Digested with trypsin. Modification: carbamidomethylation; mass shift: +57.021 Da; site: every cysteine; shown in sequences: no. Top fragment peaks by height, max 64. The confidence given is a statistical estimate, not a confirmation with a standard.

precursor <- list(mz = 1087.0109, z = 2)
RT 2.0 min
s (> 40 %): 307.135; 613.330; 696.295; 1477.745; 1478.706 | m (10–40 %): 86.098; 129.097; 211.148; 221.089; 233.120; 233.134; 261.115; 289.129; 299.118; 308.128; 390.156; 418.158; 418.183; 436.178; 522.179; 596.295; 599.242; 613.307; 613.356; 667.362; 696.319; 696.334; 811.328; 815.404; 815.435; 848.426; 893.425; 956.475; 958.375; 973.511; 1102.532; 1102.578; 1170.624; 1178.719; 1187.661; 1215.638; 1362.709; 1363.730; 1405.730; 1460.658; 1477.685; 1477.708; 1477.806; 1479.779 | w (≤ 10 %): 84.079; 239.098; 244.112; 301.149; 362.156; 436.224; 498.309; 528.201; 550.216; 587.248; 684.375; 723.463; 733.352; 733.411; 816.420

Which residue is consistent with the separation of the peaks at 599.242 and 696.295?
The residue mass of proline (P) is 97.053, which matches the gap of 97.053.

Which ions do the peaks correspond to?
{"436.178": "y_3", "599.242": "y_4", "696.295": "y_5", "811.328": "y_6", "498.309": "b_4", "613.330": "b_5", "684.375": "b_6", "815.404": "b_7", "1102.532": "b_9", "1215.638": "b_10", "1362.709": "b_11", "1477.708": "b_12", "418.183": "y_3-H2O", "596.295": "b_5-NH3", "86.098": "imm L/I"}

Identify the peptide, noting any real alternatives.
RVLEDAMWTLFDPYECK 99%

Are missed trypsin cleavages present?
Number missed: 1, directly after R1.

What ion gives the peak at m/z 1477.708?
The annotation at m/z 1477.708 is b_12, which stands for the first 12 residues (RVLEDAMWTLFD), charge 1+.

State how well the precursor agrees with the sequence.
Theoretical m/z 1087.0083; mass error +2.4 ppm.